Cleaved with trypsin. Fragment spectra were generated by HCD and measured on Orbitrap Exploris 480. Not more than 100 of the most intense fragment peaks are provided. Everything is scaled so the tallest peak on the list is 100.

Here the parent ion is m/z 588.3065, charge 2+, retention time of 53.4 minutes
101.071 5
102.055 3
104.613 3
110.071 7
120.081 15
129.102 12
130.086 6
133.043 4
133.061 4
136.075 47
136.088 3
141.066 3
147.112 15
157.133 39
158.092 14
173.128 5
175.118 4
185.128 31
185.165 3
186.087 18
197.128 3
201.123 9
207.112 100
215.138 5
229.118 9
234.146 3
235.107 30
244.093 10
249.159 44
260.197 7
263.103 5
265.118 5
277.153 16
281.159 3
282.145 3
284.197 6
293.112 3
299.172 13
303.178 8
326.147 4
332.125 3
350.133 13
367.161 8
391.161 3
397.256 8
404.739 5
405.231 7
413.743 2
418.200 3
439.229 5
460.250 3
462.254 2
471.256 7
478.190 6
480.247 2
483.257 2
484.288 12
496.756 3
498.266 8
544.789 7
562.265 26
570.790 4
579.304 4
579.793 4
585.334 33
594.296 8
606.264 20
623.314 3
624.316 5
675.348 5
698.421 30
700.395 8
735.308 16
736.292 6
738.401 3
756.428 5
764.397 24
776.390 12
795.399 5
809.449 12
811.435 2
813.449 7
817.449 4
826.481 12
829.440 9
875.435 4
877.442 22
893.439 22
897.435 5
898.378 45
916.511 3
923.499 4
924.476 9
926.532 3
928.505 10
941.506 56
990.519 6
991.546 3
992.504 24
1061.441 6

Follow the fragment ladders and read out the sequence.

The precursor, m/z 588.3065 with charge state 2+, has neutral mass 1174.598 Da.

Series: y; read from: C-terminus; start: water plus a proton (19.018):
y1 147.112: +128.094 = K
y2 260.197: +113.085 = L/I
y3 397.256: +137.059 = H
y4 484.288: +87.032 = S
y5 585.334: +101.046 = T
y6 698.421: +113.087 = L/I
y7 826.481: +128.060 = Q
y8 941.506: +115.025 = D
Intact peptide (MH+) less the final y ion: 234.10 = a gap consistent with A + Y, or F + S, or H + P

With a proton (1.007) as the starting point, the b ladder from the N-terminus reads:
b2 235.107: +234.100 = a gap consistent with A + Y, or F + S, or H + P
b3 350.133: +115.026 = D
b4 478.190: +128.057 = Q

Sequence with mass gaps: <gap 234.100>DQLTSHLK. L is written for L/I.

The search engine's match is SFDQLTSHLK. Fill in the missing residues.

SF weighs 234.100, for the gap of 234.100.
Peptide mass: 1174.598 Da (calculated).

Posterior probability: 99%
Annotation: [(101.071, "imm(Q)"), (110.071, "imm(H)"), (120.081, "imm(F)"), (129.102, "y1-H2O"), (130.086, "y1-NH3"), (147.112, "y1"), (207.112, "a2"), (235.107, "b2"), (260.197, "y2"), (326.147, "int. TSH"), (332.125, "b3-H2O"), (350.133, "b3"), (391.161, "int. FDQ"), (397.256, "y3"), (404.739, "y7-H2O++"), (405.231, "y7-NH3++"), (413.743, "y7++"), (439.229, "int. LTSH"), (462.254, "y8-H2O++"), (471.256, "y8++"), (478.190, "b4"), (484.288, "y4"), (544.789, "y9++"), (579.304, "precursor-H2O++"), (579.793, "precursor-NH3++"), (585.334, "y5"), (698.421, "y6"), (809.449, "y7-NH3"), (826.481, "y7"), (923.499, "y8-H2O"), (924.476, "y8-NH3"), (941.506, "y8")]
Likely co-fragmented peptide: AIVEGINM(ox)VSK [z=2] - b2 185.128, y2 234.146, b3 284.197, y4 480.247, y5 594.296, y7 764.397, y8 893.439, y9 992.504